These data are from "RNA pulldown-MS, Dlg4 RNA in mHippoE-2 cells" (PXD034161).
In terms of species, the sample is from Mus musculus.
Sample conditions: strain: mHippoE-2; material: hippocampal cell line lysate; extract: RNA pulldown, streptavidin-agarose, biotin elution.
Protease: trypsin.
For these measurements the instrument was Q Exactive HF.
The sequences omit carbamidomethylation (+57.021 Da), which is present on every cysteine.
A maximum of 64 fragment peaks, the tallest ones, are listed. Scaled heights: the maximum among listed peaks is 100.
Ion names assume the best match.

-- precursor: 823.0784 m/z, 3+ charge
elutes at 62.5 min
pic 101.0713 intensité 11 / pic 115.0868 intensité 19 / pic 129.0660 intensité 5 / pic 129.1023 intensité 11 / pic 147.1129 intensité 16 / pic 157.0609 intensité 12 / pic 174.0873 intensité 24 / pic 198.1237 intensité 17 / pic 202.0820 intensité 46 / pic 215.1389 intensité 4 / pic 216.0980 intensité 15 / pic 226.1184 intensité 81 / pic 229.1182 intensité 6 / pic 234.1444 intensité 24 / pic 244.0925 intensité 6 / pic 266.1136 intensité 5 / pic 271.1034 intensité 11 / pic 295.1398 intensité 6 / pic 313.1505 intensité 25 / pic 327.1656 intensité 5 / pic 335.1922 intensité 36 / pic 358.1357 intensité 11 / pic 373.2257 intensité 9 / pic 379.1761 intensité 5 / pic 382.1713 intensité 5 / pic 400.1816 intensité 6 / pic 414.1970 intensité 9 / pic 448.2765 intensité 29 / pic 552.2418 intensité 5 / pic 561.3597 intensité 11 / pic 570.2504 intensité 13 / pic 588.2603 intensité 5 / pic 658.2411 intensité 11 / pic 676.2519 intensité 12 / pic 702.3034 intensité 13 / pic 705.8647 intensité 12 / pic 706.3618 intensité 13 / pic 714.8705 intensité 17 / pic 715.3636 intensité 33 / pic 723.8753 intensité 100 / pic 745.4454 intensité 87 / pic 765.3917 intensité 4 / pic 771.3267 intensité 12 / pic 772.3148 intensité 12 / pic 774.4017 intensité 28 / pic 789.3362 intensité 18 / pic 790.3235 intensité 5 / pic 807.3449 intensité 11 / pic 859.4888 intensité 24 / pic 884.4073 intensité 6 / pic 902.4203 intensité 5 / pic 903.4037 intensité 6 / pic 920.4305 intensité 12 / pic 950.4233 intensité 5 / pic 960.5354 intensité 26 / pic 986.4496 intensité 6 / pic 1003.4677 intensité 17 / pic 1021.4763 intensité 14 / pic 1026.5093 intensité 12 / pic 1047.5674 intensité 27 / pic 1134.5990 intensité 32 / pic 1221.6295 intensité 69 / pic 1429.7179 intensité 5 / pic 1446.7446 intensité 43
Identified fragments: 147.1129: y1; 234.1444: y2; 335.1922: y3; 448.2765: y4; 561.3597: y5; 745.4454: y7; 373.2257: y7++; 859.4888: y8; 960.5354: y9; 1047.5674: y10; 1134.5990: y11; 1221.6295: y12; 1446.7446: y14; 723.8753: y14++; 774.4017: y15++; 202.0820: b2; 807.3449: b9; 920.4305: b10; 1021.4763: b11; 129.1023: y1-H2O; 1429.7179: y14-NH3; 714.8705: y14-H2O++; 715.3636: y14-NH3++; 765.3917: y15-H2O++; 271.1034: b3-H2O; 358.1357: b4-H2O; 676.2519: b8-H2O; 789.3362: b9-H2O; 790.3235: b9-NH3; 902.4203: b10-H2O; 903.4037: b10-NH3; 1003.4677: b11-H2O; 174.0873: a2; 198.1237: int PQ-CO; 215.1389: int LT; 216.0980: int QS; 226.1184: int PQ; 295.1398: int PQS-H2O; 313.1505: int PQS; 327.1656: int TPQ; 400.1816: int PQSS; 414.1970: int TPQS; 588.2603: int PQSSST; 101.0713: immonium Q
Candidate peptides: {"NSSSSGSSLLTPQSSSTNPSLLTSK": "secure"}
Modifications: none | Formula: C100H171N29O43 | Bonds covered: 15 of 24 | Taxon: Mus musculus | Observed mass: 2466.213 Da